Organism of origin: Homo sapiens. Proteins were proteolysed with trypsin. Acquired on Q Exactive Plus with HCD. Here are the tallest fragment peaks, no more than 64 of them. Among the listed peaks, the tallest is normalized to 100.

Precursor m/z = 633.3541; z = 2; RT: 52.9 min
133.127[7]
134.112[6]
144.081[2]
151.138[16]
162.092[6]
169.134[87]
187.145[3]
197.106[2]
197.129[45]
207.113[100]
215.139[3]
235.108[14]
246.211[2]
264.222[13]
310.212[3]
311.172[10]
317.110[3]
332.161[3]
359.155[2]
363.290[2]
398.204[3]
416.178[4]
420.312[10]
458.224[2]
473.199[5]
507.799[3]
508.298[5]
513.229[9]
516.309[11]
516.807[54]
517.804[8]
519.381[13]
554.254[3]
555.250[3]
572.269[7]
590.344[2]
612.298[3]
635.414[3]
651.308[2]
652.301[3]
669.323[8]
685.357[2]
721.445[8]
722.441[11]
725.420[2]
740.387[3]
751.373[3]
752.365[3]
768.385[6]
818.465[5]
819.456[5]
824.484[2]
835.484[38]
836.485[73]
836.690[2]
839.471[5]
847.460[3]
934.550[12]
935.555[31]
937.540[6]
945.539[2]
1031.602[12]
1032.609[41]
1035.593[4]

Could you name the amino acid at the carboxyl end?
Lysine, K.

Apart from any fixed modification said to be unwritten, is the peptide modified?
Yes - a SILAC label on K12.

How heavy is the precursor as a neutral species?
Subtract 1.00728 from the m/z and multiply the result by 2: 1264.694 Da.

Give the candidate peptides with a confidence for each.
SFPVNSDVGVLK[Label:2H(4)] (confidence 0.99)

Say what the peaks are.
151.138 (y1), 264.222 (y2), 363.290 (y3), 420.312 (y4), 519.381 (y5), 721.445 (y7), 835.484 (y8), 934.550 (y9), 1031.602 (y10), 516.309 (y10^2+), 235.108 (b2), 332.161 (b3), 133.127 (y1-H2O), 134.112 (y1-NH3), 246.211 (y2-H2O), 207.113 (a2), 311.172 (internal PVN), 317.110 (internal NSD), 359.155 (internal SDVG), 398.204 (internal PVNS), 416.178 (internal VNSD), 513.229 (internal PVNSD), 612.298 (internal PVNSDV)

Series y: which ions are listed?
y1, y2, y3, y4, y5, y7, y8, y9 and y10.

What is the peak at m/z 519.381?
At m/z 519.381: y5, corresponding to the last 5 residues (VGVLK), charge 1+.